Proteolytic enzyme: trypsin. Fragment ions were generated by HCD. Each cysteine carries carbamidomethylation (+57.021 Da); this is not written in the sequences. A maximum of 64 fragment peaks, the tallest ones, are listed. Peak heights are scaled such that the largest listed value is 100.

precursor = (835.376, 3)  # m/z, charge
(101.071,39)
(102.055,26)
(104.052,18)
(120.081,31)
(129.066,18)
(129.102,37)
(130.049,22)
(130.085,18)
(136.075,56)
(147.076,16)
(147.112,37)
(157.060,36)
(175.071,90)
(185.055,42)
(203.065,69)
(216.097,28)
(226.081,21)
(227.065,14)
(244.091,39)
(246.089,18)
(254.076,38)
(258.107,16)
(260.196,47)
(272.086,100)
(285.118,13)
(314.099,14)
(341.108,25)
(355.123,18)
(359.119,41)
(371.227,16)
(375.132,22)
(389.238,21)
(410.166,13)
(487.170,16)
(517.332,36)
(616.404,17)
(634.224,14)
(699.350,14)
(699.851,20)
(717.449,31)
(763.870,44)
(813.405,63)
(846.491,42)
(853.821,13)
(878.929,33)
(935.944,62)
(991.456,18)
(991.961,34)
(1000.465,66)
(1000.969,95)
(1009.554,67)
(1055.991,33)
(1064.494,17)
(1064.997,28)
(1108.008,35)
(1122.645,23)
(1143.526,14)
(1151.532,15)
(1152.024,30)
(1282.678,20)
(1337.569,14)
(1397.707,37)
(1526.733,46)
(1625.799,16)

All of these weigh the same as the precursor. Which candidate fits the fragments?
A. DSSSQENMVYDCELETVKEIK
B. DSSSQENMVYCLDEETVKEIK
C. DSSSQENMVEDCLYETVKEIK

C, i.e. DSSSQENMVEDCLYETVKEIK.

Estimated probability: 0.99
Peak labels: 101.071 imm Q | 102.055 imm E | 104.052 imm M | 129.102 y1-H2O | 130.085 y1-NH3 | 136.075 imm Y | 147.112 y1 | 175.071 a2 | 185.055 b2-H2O | 203.065 b2 | 216.097 SQ internal | 226.081 EN-H2O internal | 244.091 EN internal | 246.089 NM internal | 258.107 QE internal | 260.196 y2 | 272.086 b3-H2O | 359.119 b4-H2O | 371.227 y3-H2O | 375.132 ENM internal | 389.238 y3 | 487.170 b5-H2O | 517.332 y4 | 616.404 y5 | 634.224 b6 | 699.350 y11++ | 699.851 y11++ 13C | 717.449 y6 | 763.870 y12++ | 813.405 y13++ | 846.491 y7 | 878.929 y14++ | 935.944 y15++ | 991.456 y16-H2O++ | 991.961 y16-NH3++ | 1000.465 y16++ | 1000.969 y16++ 13C | 1009.554 y8 | 1055.991 y17-NH3++ | 1064.494 y17++ | 1064.997 y17++ 13C | 1108.008 y18++ | 1122.645 y9 | 1151.532 y19++ | 1152.024 y19++ 13C | 1282.678 y10 | 1397.707 y11 | 1526.733 y12 | 1625.799 y13